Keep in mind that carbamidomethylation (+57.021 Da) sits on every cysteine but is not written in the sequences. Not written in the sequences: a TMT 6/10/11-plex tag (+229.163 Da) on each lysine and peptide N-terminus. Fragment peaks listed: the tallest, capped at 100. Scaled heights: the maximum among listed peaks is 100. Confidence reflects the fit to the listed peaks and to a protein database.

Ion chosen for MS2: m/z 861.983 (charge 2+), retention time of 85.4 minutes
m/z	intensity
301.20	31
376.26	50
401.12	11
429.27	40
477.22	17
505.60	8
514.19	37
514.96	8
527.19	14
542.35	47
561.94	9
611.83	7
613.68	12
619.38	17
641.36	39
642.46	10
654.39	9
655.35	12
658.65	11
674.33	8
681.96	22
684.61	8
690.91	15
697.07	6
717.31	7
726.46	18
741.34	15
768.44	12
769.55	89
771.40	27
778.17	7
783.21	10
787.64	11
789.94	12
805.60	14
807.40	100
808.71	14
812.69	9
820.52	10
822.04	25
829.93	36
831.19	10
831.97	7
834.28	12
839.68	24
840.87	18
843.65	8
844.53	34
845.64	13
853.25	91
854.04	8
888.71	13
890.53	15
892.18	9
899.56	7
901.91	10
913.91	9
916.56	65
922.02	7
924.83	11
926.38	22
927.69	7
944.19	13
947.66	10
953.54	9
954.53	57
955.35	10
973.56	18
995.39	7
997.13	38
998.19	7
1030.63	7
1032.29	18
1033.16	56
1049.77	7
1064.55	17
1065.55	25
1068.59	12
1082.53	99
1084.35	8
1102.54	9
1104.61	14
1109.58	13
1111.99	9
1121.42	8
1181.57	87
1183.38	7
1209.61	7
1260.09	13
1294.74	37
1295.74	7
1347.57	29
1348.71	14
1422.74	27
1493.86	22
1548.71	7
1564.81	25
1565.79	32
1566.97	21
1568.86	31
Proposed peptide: AQIVQFGMNEK (0.99)
Theoretical neutral mass: 1721.9540 Da
Bond coverage: 9 of 10
Protein's organism: Homo sapiens
Cleavage: one end was not made by the enzyme
Stretches of unproven order: N9-E10
What each peak is:
* 301.20 = b1
* 376.26 = y1
* 429.27 = b2
* 514.19 = a3
* 542.35 = b3
* 619.38 = y3
* 641.36 = b4
* 642.46 = b4 iso1
* 769.55 = b5
* 807.40 = y5
* 853.25 = parent-H2O²⁺
* 899.56 = b6-NH3
* 916.56 = b6
* 954.53 = y6
* 955.35 = y6 iso1
* 973.56 = b7
* 1064.55 = y7-H2O
* 1065.55 = y7-NH3
* 1082.53 = y7
* 1104.61 = b8
* 1181.57 = y8
* 1294.74 = y9
* 1295.74 = y9 iso1
* 1347.57 = b10
* 1348.71 = b10 iso1
* 1422.74 = y10

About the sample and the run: Organism of origin: Homo sapiens. Sample details: fraction: 17. Proteins were proteolysed with trypsin. Spectra were recorded on Orbitrap Fusion Lumos using CID fragmentation. The fragment scans are low resolution (about ±0.5 m/z).